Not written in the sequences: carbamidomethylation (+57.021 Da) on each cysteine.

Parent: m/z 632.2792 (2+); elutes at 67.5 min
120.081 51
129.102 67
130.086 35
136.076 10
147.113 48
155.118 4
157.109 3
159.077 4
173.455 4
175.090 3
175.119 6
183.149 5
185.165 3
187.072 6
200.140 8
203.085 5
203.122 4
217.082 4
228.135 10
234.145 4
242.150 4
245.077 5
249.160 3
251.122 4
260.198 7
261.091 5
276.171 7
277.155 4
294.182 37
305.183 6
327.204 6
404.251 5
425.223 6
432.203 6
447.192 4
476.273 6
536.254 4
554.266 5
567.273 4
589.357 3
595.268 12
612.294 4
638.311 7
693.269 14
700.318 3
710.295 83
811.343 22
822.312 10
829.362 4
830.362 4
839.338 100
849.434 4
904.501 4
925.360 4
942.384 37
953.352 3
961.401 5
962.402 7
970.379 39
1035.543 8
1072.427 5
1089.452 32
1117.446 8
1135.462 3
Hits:
- RGMSYDEMFK, almost certain, 99%
Theoretical neutral mass: 1262.5424 Da | Precursor error: +1.2 ppm | Protein's organism: Fusobacterium nucleatum | Measured neutral mass: 1262.544 Da | Order taken from the database: R1-S4
Peaks accounted for:
- 147.113: y(1)+
- 294.182: y(2)+
- 425.223: y(3)+
- 554.266: y(4)+
- 432.203: b(4)+
- 595.268: b(5)+
- 710.295: b(6)+
- 839.338: b(7)+
- 970.379: b(8)+
- 1117.446: b(9)+
- 129.102: y(1)-H2O+
- 130.086: y(1)-NH3+
- 276.171: y(2)-H2O+
- 277.155: y(2)-NH3+
- 536.254: y(4)-H2O+
- 693.269: b(6)-NH3+
- 822.312: b(7)-NH3+
- 953.352: b(8)-NH3+
- 567.273: a(5)+
- 811.343: a(7)+
- 942.384: a(8)+
- 1089.452: a(9)+
- 217.082: int(DE-CO)
- 245.077: int(DE)
- 261.091: int(EM)
- 120.081: immonium F
- 136.076: immonium Y

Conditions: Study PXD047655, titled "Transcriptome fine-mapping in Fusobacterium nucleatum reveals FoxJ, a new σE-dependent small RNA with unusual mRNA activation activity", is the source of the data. Organism: Fusobacterium nucleatum subsp. nucleatum ATCC 23726. Sample details: strain: ATCC 23726; material: cells; genome: NZ_CP028109.1. The proteins underwent trypsin digestion. Setup: Orbitrap Fusion, HCD.